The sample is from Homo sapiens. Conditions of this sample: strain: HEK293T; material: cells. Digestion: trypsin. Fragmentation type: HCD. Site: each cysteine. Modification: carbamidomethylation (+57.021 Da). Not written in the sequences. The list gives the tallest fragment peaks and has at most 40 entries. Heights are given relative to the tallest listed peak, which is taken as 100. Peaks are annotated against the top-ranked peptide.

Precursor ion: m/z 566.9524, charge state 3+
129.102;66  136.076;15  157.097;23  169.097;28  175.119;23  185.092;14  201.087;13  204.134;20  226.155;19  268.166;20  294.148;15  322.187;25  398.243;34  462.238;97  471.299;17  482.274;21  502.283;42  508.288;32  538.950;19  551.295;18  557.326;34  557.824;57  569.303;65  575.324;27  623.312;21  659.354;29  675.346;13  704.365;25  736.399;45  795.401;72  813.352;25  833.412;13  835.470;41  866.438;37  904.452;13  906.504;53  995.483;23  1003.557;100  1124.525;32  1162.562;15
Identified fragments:
y2 294.148
y4 462.238
y5 575.324
y6 704.365
y7 833.412
y8 904.452
b4 482.274
b5 569.303
b7 795.401
b8 866.438
b9 995.483
b10 1124.525
y1-18 129.102
y4-64 398.243
b3-18^2 175.119
b5-18 551.295
Proposed sequence: RPLDSPEAEELPAM[Oxidation]K
Match confidence: secure, 99%
Calculated monoisotopic mass: 1697.8294 Da
Mass error: +3.5 ppm
Intensity explained: 45%
Residues the ladder does not order: R1-D4, P6-E7, P12-A13, M14-K15